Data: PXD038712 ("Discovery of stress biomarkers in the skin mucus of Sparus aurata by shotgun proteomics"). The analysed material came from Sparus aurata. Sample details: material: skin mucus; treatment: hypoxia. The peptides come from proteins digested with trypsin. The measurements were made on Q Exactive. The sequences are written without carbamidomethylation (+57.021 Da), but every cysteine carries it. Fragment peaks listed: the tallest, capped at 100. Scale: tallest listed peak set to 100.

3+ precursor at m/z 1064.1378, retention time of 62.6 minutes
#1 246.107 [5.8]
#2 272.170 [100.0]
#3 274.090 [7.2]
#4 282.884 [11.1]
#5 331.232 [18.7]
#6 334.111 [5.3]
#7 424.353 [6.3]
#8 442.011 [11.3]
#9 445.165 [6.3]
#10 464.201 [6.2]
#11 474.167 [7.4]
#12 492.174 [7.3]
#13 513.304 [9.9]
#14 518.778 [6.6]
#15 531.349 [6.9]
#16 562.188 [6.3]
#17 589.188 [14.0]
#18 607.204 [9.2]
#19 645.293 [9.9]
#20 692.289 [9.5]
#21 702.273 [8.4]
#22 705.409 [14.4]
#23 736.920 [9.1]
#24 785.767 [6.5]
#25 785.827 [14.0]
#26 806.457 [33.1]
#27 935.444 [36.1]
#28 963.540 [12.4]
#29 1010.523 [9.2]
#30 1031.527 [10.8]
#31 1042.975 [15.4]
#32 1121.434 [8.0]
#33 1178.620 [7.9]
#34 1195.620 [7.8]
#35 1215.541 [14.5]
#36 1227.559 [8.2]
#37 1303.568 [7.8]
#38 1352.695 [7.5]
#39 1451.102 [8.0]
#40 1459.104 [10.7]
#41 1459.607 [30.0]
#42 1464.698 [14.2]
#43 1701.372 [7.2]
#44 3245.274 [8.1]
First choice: SGTMDDISQGEGSSQNDESSSQR(+0.98)TSSTVLAK
Reliability: 0.40
Measured neutral mass: 3189.392 Da
Identified fragments:
246.107,b3
331.232,y3
445.165,internal-SQND
474.167,b5-H2O
492.174,b5
531.349,y5
589.188,b6-H2O
607.204,b6
702.273,b7-H2O
705.409,y7
806.457,y8
963.540,y9
1121.434,b11
1178.620,y11
1352.695,y13
1464.698,y14-NH3